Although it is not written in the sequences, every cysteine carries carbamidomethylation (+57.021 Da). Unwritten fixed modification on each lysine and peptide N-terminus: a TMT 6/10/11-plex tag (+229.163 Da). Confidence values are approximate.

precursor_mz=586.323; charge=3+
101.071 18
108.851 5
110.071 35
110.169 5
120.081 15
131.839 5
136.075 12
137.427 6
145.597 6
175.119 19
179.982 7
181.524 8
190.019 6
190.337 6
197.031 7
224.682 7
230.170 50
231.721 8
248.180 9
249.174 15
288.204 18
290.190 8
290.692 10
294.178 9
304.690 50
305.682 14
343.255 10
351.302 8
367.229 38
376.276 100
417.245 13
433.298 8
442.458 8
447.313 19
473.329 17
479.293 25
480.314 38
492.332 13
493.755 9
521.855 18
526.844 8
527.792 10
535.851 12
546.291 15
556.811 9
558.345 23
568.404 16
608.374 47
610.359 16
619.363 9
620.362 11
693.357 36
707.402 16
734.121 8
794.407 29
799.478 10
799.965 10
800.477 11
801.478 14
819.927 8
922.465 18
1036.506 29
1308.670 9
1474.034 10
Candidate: HLQINQTFEELR
P(correct): 99%
Modifications: only the fixed ones; Chemical formula: C75[13C]4H126N21[15N]O23; Intensity explained: 44%; Observed mass: 1755.947 Da; Residues whose order the peaks leave open: none
What each peak is: 101.071 (imm. Q) | 110.071 (imm. H) | 120.081 (imm. F) | 175.119 (y(1)+) | 230.170 (cleaved tag) | 288.204 (y(2)+) | 304.690 (b(3)++) | 367.229 (b(1)+) | 417.245 (y(3)+) | 480.314 (b(2)+) | 546.291 (y(4)+) | 608.374 (b(3)+) | 693.357 (y(5)+) | 794.407 (y(6)+) | 922.465 (y(7)+) | 1036.506 (y(8)+)

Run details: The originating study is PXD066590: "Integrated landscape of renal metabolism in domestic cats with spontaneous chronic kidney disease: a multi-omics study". In terms of species, the sample is from Felis catus. Experimental condition: material: kidney medulla. enzyme=trypsin. Instrument: Orbitrap Fusion Lumos.